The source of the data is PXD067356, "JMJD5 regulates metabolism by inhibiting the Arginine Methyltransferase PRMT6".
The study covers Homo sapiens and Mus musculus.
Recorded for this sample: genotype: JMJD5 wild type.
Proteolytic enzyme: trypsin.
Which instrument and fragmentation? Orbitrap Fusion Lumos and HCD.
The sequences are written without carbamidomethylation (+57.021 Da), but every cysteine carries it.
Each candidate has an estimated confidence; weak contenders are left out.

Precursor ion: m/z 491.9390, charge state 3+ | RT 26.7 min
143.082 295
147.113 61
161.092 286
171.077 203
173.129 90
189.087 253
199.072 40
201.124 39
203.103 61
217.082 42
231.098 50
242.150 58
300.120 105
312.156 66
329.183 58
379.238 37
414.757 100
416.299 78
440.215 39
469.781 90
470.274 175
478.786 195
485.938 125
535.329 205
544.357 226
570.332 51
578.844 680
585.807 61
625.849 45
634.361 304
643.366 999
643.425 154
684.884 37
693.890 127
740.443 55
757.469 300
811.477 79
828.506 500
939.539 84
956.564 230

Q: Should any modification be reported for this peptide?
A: None.

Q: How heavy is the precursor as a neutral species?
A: The expression (m/z − 1.00728) × 3 evaluates to 1472.795 Da.

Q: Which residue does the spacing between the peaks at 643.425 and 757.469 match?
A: The gap equals 114.044 and corresponds to asparagine (N), which has a residue mass of 114.043.

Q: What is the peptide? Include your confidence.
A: STESLQANVQRLK
ID confidence: 99%

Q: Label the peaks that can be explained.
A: 147.113: y1, 416.299: y3, 544.357: y4, 643.425: y5, 757.469: y6, 379.238: y6 2+, 828.506: y7, 414.757: y7 2+, 956.564: y8, 478.786: y8 2+, 535.329: y9 2+, 578.844: y10 2+, 643.366: y11 2+, 693.890: y12 2+, 189.087: b2, 740.443: y6-NH3, 811.477: y7-NH3, 939.539: y8-NH3, 470.274: y8-NH3 2+, 570.332: y10-NH3 2+, 634.361: y11-H2O 2+, 684.884: y12-H2O 2+, 171.077: b2-H2O, 300.120: b3-H2O, 161.092: a2, 485.938: precursor-H2O 3+, 173.129: int. SL-CO, 199.072: int. ES-H2O, 201.124: int. SL, 203.103: int. TE-CO, 217.082: int. ES, 231.098: int. TE, 242.150: int. LQ, 329.183: int. SLQ

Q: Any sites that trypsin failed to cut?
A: missed=1; after R11.